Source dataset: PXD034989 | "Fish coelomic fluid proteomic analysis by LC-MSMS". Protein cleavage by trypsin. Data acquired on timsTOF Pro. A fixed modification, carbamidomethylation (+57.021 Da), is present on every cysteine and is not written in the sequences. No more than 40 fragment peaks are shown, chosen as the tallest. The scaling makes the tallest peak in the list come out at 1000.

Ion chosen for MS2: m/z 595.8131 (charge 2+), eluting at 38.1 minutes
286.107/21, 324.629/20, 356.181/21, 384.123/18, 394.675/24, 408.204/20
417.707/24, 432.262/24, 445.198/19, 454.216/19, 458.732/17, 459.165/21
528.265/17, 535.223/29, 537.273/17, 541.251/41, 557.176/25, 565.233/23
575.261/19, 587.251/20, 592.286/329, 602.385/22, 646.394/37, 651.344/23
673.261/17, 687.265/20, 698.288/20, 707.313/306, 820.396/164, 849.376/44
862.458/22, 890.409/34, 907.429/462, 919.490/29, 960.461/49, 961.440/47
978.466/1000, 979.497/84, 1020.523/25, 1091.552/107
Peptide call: VIASLDCSAVR - 0.99
Molecular formula: C49H87N15O17S
Monoisotopic mass: 1189.6125 Da
Mass error: -0.7 ppm
Matched intensity: 78%
Cleavages seen: 6 of 10
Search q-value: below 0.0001
Measured neutral mass: 1189.612 Da
Ions assigned: 454.216 = y8 2+, 537.273 = y10-H2O 2+, 575.261 = y5-NH3, 592.286 = y5, 707.313 = y6, 820.396 = y7, 890.409 = y8-NH3, 907.429 = y8, 960.461 = y9-H2O, 961.440 = y9-NH3, 978.466 = y9, 1091.552 = y10